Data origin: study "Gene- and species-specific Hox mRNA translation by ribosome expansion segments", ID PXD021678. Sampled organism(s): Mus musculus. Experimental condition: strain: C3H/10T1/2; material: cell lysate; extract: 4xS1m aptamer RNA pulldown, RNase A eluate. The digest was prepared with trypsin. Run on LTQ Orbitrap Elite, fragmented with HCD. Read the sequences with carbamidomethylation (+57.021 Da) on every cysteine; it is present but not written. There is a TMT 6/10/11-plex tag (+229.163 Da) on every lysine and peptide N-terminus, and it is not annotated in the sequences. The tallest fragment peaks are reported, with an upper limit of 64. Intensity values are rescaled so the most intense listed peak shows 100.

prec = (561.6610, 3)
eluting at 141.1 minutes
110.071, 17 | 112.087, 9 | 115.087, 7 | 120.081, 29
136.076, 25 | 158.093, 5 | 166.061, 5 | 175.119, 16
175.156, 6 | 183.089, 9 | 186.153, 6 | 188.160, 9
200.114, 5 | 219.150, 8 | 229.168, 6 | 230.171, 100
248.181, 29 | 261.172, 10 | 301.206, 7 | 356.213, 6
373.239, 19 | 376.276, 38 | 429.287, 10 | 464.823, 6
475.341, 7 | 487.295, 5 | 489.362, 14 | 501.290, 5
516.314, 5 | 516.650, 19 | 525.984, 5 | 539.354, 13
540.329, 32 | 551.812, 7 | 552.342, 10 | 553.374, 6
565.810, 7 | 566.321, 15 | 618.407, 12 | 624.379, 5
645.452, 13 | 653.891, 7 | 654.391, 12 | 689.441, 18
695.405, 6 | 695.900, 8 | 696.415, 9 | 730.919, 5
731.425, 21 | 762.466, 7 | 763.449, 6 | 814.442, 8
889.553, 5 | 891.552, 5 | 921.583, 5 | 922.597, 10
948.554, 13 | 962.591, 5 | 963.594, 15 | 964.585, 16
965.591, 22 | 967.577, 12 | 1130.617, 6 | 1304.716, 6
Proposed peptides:
#1 M[Oxidation]NRFTVAELK [near certain]
Molecular formula: C69[13C]8H129N17[15N]2O20S
Matched intensity: 34%
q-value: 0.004
Protein match: Splicing factor 3B subunit 2 (Sf3b2, Q3UJB0)
Order taken from the database: N2-F4, T5-V6
Assignments:
376.276,y1+
489.362,y2+
618.407,y3+
689.441,y4+
889.553,y6+
653.891,y9++
1130.617,b8-CH4SO+
540.329,precursor-CH4SO+++
112.087,immonium R-NH3
120.081,immonium F
230.171,cleaved tag